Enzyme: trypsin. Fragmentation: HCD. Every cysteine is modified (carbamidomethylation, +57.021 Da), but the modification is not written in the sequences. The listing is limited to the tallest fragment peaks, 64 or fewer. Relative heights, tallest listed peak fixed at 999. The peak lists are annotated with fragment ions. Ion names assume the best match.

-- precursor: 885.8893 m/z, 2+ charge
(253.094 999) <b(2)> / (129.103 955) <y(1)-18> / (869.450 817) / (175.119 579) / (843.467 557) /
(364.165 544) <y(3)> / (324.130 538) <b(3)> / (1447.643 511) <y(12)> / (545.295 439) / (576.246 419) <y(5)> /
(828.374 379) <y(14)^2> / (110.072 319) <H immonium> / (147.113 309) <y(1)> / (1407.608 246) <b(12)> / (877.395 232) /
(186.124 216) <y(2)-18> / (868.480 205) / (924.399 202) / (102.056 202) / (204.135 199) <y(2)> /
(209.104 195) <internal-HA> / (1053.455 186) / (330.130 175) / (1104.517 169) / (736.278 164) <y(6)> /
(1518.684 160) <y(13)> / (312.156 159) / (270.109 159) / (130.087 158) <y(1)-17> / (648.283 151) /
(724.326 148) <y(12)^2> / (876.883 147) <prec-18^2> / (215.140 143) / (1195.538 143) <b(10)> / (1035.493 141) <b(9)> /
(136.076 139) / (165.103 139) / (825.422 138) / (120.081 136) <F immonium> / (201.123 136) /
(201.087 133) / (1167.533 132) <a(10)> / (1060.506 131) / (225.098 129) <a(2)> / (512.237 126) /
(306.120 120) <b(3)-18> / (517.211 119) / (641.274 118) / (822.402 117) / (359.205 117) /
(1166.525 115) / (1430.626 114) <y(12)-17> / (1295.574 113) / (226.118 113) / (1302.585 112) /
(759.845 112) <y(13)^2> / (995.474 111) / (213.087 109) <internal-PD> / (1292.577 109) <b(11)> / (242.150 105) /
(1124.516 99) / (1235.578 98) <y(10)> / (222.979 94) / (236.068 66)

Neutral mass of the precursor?
1769.764 Da, calculated as (m/z − 1.00728) × 2.

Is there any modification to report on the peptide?
Modifications to report: none.

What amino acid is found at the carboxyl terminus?
Lysine, i.e. K.

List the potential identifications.
DHAPDRPFVCPDCGK (prob. 0.99)

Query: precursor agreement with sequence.
Taking 885.8880 as the calculated m/z, the error equals +1.5 ppm.

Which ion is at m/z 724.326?
Ion: y(12)^2. m/z: 724.326. Corresponds to the last 12 residues (PDRPFVCPDCGK), charge 2+.